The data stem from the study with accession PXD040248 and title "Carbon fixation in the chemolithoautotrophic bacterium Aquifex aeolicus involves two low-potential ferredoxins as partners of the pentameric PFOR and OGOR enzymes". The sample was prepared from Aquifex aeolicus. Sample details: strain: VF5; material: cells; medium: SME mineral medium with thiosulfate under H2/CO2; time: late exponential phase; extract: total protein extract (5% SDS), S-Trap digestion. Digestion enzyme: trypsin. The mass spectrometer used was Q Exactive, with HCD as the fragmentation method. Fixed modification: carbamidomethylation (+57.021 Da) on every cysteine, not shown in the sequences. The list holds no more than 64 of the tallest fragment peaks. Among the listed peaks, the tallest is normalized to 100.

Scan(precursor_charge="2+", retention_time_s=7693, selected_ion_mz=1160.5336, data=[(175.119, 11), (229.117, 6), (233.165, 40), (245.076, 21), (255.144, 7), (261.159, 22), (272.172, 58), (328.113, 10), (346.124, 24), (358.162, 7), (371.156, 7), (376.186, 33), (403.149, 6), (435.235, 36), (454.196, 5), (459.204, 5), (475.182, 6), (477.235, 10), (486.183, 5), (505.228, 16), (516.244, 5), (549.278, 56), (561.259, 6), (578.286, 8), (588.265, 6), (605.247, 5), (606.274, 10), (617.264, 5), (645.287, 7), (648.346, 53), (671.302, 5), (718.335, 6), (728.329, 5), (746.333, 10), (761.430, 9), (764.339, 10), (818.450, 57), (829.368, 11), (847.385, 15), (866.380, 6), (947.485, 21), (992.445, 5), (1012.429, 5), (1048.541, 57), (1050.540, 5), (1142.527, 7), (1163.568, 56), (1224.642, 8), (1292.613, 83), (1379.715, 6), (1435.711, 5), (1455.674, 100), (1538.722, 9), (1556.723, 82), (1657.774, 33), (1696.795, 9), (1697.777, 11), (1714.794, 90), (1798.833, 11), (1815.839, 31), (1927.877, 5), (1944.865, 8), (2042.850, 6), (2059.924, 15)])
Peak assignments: 175.119 y1, 229.117 int LD, 233.165 a2, 245.076 int DE, 255.144 y2-17, 261.159 b2, 272.172 y2, 328.113 int DET-18, 346.124 int DET, 358.162 int LDE, 376.186 b3, 403.149 int DETG, 435.235 y3, 477.235 a4, 505.228 b4, 549.278 y4, 578.286 a5, 588.265 b5-18, 606.274 b5, 645.287 b6-18, 648.346 y5, 746.333 b7-18, 761.430 y6, 764.339 b7, 818.450 y7, 847.385 b8-18, 947.485 y8, 1048.541 y9, 1163.568 y10, 1292.613 y11, 1455.674 y12, 1538.722 y13-18, 1556.723 y13, 1657.774 y14, 1697.777 y15-17, 1714.794 y15, 1815.839 y16, 1944.865 y17, 2059.924 y18
Proposed peptides:
- FLDETGTTYEDTEGLVNYPR (confidence 0.99)
Mods: none
Monoisotopic mass: 2319.0543 Da
Error: -0.7 ppm
Explained intensity: 88%
Cleavages seen: 18 of 19
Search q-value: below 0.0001
Species: Aquifex aeolicus
Residues the ladder does not order: F1-L2